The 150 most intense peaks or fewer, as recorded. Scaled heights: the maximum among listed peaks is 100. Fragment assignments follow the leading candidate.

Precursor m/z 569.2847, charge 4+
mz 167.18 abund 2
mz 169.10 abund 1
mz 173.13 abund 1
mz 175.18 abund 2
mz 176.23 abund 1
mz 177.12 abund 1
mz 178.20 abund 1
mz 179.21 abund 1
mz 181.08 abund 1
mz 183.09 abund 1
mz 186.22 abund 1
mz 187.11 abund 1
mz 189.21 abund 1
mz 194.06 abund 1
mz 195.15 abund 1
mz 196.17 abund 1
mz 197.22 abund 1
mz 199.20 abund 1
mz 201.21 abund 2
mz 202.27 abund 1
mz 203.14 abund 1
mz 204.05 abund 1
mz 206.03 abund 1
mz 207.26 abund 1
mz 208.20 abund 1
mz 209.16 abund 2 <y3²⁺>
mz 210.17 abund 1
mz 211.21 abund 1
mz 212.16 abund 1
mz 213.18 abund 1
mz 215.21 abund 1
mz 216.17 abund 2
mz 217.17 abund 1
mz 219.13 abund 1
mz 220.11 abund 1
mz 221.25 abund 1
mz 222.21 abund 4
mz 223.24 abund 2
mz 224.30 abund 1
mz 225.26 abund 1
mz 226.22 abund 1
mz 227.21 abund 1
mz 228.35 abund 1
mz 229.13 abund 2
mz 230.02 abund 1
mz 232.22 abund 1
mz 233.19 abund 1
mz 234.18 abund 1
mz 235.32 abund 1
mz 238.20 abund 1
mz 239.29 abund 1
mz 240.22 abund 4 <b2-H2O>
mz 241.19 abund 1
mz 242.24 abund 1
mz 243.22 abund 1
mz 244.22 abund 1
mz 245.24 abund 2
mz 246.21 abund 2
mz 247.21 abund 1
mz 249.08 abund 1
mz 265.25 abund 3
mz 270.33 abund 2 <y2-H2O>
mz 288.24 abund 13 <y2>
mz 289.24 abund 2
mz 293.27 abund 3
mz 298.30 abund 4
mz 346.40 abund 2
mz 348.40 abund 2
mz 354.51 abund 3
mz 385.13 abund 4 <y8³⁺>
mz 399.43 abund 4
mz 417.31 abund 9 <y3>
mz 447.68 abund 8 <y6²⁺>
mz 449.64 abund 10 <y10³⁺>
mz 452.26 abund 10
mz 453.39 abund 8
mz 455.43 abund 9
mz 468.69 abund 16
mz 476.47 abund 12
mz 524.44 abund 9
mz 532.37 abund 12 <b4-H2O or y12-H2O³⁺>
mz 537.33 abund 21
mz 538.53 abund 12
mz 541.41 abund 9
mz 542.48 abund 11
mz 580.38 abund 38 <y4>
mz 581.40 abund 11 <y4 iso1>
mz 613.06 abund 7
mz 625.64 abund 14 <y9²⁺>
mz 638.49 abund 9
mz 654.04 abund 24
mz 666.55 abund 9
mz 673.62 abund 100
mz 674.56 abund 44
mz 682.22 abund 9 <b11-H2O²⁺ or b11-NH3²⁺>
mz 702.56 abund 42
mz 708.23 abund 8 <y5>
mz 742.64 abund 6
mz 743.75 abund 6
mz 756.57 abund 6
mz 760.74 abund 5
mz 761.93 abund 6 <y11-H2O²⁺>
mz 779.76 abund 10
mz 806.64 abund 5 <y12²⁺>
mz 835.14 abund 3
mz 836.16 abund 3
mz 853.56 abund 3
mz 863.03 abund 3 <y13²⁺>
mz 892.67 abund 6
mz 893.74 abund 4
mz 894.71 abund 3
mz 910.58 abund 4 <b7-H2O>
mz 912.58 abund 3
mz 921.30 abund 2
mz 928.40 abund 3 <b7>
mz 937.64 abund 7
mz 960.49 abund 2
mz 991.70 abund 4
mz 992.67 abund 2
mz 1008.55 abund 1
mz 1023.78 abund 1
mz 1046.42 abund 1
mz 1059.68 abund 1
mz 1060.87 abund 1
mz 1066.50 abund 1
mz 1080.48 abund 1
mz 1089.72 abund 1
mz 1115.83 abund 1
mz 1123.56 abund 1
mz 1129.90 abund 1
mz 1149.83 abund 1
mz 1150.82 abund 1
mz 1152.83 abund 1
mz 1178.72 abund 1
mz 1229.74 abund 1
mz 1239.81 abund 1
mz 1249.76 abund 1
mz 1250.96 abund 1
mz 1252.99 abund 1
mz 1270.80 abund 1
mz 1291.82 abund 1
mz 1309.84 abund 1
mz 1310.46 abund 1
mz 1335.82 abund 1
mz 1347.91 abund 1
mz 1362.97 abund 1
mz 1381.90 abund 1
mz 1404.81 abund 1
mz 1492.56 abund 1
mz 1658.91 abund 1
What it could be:
1. EKYELAH[+57.0215]PPEEWKYELR [55%]
2. none of these [45%]
Measured neutral mass: 2273.110 Da

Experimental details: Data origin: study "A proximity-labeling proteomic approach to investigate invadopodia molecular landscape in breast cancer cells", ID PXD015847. The sample is from Homo sapiens. Sample conditions: strain: MDA-MB-231; material: cells; extract: avidin pulldown of biotinylated proteins. The peptides result from digestion with trypsin. Note that the instrument was LTQ Orbitrap Velos. Fragment masses are of low resolution, good to about 0.5 m/z.